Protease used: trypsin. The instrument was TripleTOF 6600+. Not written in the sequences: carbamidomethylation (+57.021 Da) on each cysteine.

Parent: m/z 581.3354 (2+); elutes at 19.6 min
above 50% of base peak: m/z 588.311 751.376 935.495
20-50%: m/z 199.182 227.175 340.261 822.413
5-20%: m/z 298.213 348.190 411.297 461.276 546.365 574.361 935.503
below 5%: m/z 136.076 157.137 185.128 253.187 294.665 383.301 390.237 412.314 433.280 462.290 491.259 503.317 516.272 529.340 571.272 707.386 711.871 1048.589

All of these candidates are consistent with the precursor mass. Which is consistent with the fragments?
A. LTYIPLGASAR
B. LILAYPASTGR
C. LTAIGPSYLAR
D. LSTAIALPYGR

LILAYPASTGR, option B. Match counts for b and y ions: 1 for A, 10 for B, 1 for C and 1 for D.

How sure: confident, 99%
Annotated peaks:
mz,ion
136.08,Imm-Y
185.13,int LA
199.18,a2
227.18,b2
298.21,int ILA
340.26,b3
348.19,int LAY
383.30,a4
411.30,b4
461.28,int ILAY
491.26,y5
546.37,a5
574.36,b5
588.31,y6
751.38,y7
822.41,y8
935.50,y9
1048.59,y10